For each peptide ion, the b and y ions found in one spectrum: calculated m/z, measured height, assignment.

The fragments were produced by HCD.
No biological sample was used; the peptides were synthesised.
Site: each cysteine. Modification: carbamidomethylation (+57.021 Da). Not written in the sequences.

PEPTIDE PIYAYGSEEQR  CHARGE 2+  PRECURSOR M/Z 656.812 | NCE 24
175.119 68 y1
211.144 675 b2
303.178 107 y2
374.207 345 b3
445.245 393 b4
551.744 106 y9++
561.263 53 y4
608.308 215 b5
648.295 429 y5
705.316 555 y6
868.380 675 y7
939.417 409 y8
1102.480 999 y9
1215.564 78 y10

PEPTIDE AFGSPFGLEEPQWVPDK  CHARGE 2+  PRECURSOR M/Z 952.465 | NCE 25
147.113 71 y1
219.113 93 b2
262.140 24 y2
276.134 58 b3
359.193 999 y3
363.166 110 b4
458.261 166 y4
460.219 23 b5
607.287 54 b6
644.340 31 y5
771.385 780 y13++
777.393 79 b8
814.901 67 y14++
843.412 72 y15++
869.452 200 y7
906.436 55 b9
916.946 35 y16++
998.494 97 y8
1035.478 108 b10
1127.537 173 y9
1240.621 97 y10
1260.589 43 b12
1297.642 208 y11
1444.711 61 y12
1446.669 79 b13
1541.763 242 y13
1545.737 262 b14
1685.817 21 y15

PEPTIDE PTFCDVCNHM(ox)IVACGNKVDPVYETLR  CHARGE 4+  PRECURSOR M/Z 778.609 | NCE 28
175.119 77 y1
199.108 365 b2
346.176 54 b3
389.251 60 y3
439.243 150 y7++
506.207 30 b4
518.293 40 y4
566.221 162 b9++
610.338 46 y10++
621.234 120 b5
639.739 184 b10++
681.357 158 y5
695.870 45 y12++
696.281 168 b11++
706.687 49 y18+++
707.311 119 b18+++
720.302 45 b6
745.653 330 b19+++
745.815 131 b12++
775.885 108 y13++
780.425 58 y6
781.333 97 b13++
798.045 37 y20+++
811.404 201 y14++
831.068 73 y21+++
860.938 159 y15++
865.381 56 b22+++
869.410 133 y22+++
877.478 999 y7
917.480 160 y16++
922.754 196 y23+++
946.881 58 b16++
971.777 380 y24+++
990.998 112 y17++
992.505 518 y8
1005.459 195 y25+++
1091.573 232 y9

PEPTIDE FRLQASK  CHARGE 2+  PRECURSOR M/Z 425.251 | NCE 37
147.113 753 y1
234.145 460 y2
273.163 148 b4++
273.666 47 y5++
304.177 525 b2
305.182 235 y3
308.682 25 b5++
352.198 9 b6++
417.261 380 b3
433.241 30 y4
545.319 999 b4
546.325 342 y5
616.357 504 b5
702.426 48 y6
703.389 203 b6

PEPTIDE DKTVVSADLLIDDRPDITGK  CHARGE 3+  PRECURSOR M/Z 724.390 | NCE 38
147.113 999 y1
173.092 294 b3++
204.134 487 y2
244.129 737 b2
272.160 140 b5++
305.182 232 y3
345.177 475 b3
621.838 153 y11++
630.346 269 y6
701.383 136 b7
771.412 156 y14++
786.447 343 y7
814.928 179 y15++
901.474 797 y8
1016.501 652 y9
1129.585 779 y10
1242.669 576 y11
1355.753 233 y12
1628.849 172 y15

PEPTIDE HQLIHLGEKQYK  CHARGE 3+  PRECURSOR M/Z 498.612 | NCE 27
147.113 144 y1
266.125 239 b2
310.176 132 y2
315.180 999 b5++
371.722 262 b6++
376.701 73 y6++
379.209 130 b3
400.232 73 b7++
433.243 483 y7++
438.235 70 y3
464.754 110 b8++
492.293 574 b4
501.772 241 y8++
528.801 121 b9++
558.314 78 y9++
566.330 122 y4
592.830 233 b10++
614.856 423 y10++
629.352 439 b5
674.362 234 b11++
678.885 479 y11++
695.372 85 y5
742.436 18 b6
752.394 867 y6
865.478 429 y7
928.500 17 b8
1002.537 69 y8

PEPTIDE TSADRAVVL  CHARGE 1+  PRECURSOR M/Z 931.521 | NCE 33
189.087 36 b2
231.170 50 y2
260.124 34 b3
375.151 91 b4
531.252 501 b5
557.377 999 y5
602.289 92 b6
701.358 249 b7
800.426 404 b8
830.473 47 y8

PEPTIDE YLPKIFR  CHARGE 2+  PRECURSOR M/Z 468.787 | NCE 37
175.119 170 y1
277.155 35 b2
282.187 42 y4++
322.187 97 y2
330.713 384 y5++
387.255 17 y6++
435.271 441 y3
563.366 402 y4
615.386 2 b5
660.419 999 y5
773.503 15 y6

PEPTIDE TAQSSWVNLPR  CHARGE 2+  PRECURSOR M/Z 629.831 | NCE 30
173.092 253 b2
175.119 41 y1
272.172 400 y2
301.151 139 b3
385.256 130 y3
388.183 57 b4
392.727 13 y6++
436.243 4 y7++
475.215 21 b5
499.299 406 y4
543.788 55 y9++
598.367 435 y5
661.294 20 b6
760.362 7 b7
784.446 438 y6
871.478 506 y7
958.510 999 y8
987.489 17 b9
1086.569 245 y9
1157.606 12 y10

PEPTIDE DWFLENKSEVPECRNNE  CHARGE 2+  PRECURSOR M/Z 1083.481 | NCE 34
148.060 17 y1
302.114 999 b2
449.182 334 b3
532.247 43 y4
562.266 52 b4
691.309 26 b5
692.278 242 y5
821.321 25 y6
918.373 598 y7
1017.442 188 y8

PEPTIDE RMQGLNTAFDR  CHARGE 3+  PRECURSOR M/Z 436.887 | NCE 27
175.119 522 y1
208.607 67 b3++
219.111 40 y3++
237.118 87 b4++
288.149 89 b2
290.146 233 y2
293.660 19 b5++
305.153 21 y5++
416.207 181 b3
473.229 999 b4
508.251 553 y4
586.313 714 b5
609.299 324 y5
700.356 284 b6
723.342 255 y6
801.404 87 b7

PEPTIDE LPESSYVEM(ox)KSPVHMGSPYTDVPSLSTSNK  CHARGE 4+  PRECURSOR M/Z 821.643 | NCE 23
147.113 5 y1
211.144 16 b2
261.156 8 y2
340.187 10 b3
348.188 12 y3
417.222 693 y8++
427.219 7 b4
449.235 17 y4
466.756 48 y9++
536.267 49 y5
574.793 11 y11++
590.781 8 b10++
625.959 13 b17+++
634.297 14 b11++
649.352 32 y6
658.310 11 b18+++
677.314 7 b6
704.851 20 y13++
712.664 25 b19+++
732.358 11 b13++
736.384 76 y7
746.347 64 b20+++
776.383 16 b7
784.689 586 b21+++
800.887 17 b14++
817.712 149 b22+++
833.436 999 y8
905.425 21 b8
932.505 26 y9
938.434 42 b17++
982.128 11 y27+++
1047.532 49 y10
1057.493 16 y29+++
1068.492 55 b19++
1119.016 23 b20++
1148.579 23 y11
1176.530 286 b21++
1226.064 190 b22++

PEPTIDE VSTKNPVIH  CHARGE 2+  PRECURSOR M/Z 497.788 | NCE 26
156.077 999 y1
187.108 105 b2
269.161 226 y2
354.214 30 y6++
404.737 216 y7++
416.250 42 b4
448.253 421 y8++
465.282 166 y4
530.293 121 b5
579.325 278 y5
707.420 100 y6
726.414 190 b7
808.468 164 y7
839.499 466 b8
895.500 119 y8

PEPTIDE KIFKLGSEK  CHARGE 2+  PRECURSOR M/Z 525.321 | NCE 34
147.113 487 y1
242.186 152 b2
331.198 17 y6++
363.187 228 y3
389.255 211 b3
404.732 25 y7++
420.209 774 y4
461.274 27 y8++
533.293 999 y5